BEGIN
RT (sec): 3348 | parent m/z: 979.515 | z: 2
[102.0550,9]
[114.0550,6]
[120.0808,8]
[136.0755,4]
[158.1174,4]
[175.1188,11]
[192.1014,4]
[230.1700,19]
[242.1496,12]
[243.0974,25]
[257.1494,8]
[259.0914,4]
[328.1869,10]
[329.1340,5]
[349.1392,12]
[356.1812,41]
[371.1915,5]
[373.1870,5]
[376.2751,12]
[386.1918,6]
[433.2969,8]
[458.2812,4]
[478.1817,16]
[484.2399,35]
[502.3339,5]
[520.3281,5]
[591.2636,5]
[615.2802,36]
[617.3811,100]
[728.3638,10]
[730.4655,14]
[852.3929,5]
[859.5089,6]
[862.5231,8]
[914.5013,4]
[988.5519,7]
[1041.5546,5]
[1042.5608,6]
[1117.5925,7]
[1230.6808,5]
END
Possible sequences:
* (ac)-AELQMLLEEEIPSGK(tmt) (0.90)
Chemical formula: C83[13C]4H145N18[15N]O29S | Theoretical neutral mass: 1957.0281 Da | Backbone bonds with an ion: 14 of 14 | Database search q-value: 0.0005 | Protein match: Abl interactor 1 (ABI1, Q8IZP0) | Location: 2-16 | Order not shown by the fragments: none
Matched peaks: {"376.2751": "y1", "433.2969": "y2", "520.3281": "y3", "617.3811": "y4", "730.4655": "y5", "859.5089": "y6", "988.5519": "y7", "1117.5925": "y8", "1230.6808": "y9", "114.0550": "b1", "243.0974": "b2", "356.1812": "b3", "484.2399": "b4", "615.2802": "b5", "728.3638": "b6", "328.1869": "a3", "242.1496": "LQ internal", "259.0914": "EE internal", "371.1915": "ELQ internal", "373.1870": "LQM internal", "102.0550": "imm(E)", "230.1700": "whole tag"}

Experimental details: Organism: Homo sapiens. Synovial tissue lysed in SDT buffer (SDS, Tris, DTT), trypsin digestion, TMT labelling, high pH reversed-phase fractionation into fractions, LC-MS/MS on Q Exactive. Cleavage enzyme: trypsin. The spectra come from Q Exactive, and fragmentation was by HCD.